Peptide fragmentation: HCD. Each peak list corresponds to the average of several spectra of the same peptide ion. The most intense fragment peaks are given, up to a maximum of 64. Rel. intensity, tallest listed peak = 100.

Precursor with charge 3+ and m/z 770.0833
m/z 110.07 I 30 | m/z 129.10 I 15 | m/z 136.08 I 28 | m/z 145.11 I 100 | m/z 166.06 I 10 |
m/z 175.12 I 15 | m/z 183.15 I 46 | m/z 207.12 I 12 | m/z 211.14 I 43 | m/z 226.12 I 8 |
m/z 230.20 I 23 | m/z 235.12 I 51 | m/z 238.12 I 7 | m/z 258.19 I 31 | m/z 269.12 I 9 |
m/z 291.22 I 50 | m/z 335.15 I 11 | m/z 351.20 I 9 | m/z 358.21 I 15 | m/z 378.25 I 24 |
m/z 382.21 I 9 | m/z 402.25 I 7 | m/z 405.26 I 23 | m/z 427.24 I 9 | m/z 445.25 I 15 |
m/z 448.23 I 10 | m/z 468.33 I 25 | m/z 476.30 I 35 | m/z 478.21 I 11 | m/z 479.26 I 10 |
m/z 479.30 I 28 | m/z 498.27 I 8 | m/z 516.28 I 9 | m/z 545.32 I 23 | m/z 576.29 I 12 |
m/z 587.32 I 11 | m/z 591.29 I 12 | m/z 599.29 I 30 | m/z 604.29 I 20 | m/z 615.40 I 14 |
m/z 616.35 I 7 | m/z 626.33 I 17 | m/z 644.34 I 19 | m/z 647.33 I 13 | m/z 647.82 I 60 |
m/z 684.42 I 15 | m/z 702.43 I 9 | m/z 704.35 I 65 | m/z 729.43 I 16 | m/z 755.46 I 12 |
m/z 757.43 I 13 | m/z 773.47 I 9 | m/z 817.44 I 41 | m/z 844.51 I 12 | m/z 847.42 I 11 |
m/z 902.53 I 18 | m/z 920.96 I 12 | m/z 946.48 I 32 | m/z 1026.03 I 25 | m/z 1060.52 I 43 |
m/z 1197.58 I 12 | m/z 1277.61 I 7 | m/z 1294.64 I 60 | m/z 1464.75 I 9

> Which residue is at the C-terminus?
Arginine (R)

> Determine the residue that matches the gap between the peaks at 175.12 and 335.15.
A residue mass of 160.03, that of cysteine (C) with carbamidomethylation, matches the observed gap of 160.03.

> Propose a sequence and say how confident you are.
#1 (+144.10)-IPLFSAAGLPHNEIGAQIC(+57.02)R - 99%

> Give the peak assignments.
110.07 is immonium H | 145.11 is whole tag | 175.12 is y1 | 183.15 is internal PL-28 | 207.12 is internal PH-28 | 211.14 is internal PL | 230.20 is a1 | 235.12 is internal PH | 258.19 is b1 | 335.15 is y2 | 358.21 is internal PLF | 445.25 is internal PLFS | 448.23 is y3 | 468.33 is b3 | 478.21 is internal PHNE | 516.28 is internal PLFSA | 576.29 is y4 | 587.32 is internal PLFSAA | 591.29 is internal PHNEI | 599.29 is y10(2+) | 615.40 is b4 | 647.33 is y5 | 647.82 is y11(2+) | 684.42 is b5-18 | 702.43 is b5 | 704.35 is y6 | 755.46 is b6-18 | 773.47 is b6 | 817.44 is y7 | 844.51 is b7 | 920.96 is y17(2+) | 946.48 is y8 | 1026.03 is y19(2+) | 1060.52 is y9 | 1197.58 is y10 | 1277.61 is y11-17 | 1294.64 is y11 | 1464.75 is y13

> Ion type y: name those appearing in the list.
y1, y2, y3, y4, y5, y6, y7, y8, y9, y10, y11, y13, y17 and y19.

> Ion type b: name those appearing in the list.
b1, b3, b4, b5, b6 and b7.

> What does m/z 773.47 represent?
You are looking at b6 at m/z 773.47, which corresponds to the first 6 residues (IPLFSA), charge 1+.